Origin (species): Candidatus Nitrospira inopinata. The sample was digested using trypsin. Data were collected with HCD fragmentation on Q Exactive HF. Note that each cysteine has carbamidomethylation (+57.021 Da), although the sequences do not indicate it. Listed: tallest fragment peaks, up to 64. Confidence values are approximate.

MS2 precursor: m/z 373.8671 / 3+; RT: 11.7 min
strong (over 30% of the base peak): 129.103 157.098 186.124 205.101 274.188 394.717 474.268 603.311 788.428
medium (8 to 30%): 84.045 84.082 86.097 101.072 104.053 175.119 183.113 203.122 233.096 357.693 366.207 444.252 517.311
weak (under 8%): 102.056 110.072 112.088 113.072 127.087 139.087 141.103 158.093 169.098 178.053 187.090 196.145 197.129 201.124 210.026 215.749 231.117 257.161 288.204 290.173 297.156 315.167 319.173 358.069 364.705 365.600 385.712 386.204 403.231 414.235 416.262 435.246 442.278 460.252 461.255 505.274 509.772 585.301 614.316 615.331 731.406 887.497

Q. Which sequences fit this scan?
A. TMVGKEAEVR
Match probability: 99%

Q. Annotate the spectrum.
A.
175.119 → y1
274.188 → y2
403.231 → y3
474.268 → y4
603.311 → y5
731.406 → y6
366.207 → y6^2
788.428 → y7
394.717 → y7^2
887.497 → y8
444.252 → y8^2
509.772 → y9^2
233.096 → b2
158.093 → y1-NH3
257.161 → y2-NH3
386.204 → y3-NH3
585.301 → y5-H2O
357.693 → y6-NH3^2
385.712 → y7-H2O^2
435.246 → y8-H2O^2
205.101 → a2
129.103 → int(VG-CO)
157.098 → int(VG)
186.124 → int(GK)
203.122 → int(MV-CO)
231.117 → int(MV)
297.156 → int(GKE-H2O)
315.167 → int(GKE)
414.235 → int(VGKE)
84.045 → immonium E-H2O
84.082 → immonium K-NH3
102.056 → immonium E
104.053 → immonium M
112.088 → immonium R-NH3

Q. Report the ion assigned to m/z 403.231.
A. At m/z 403.231 the ion is y3, which denotes the last 3 residues (EVR), charge 1+.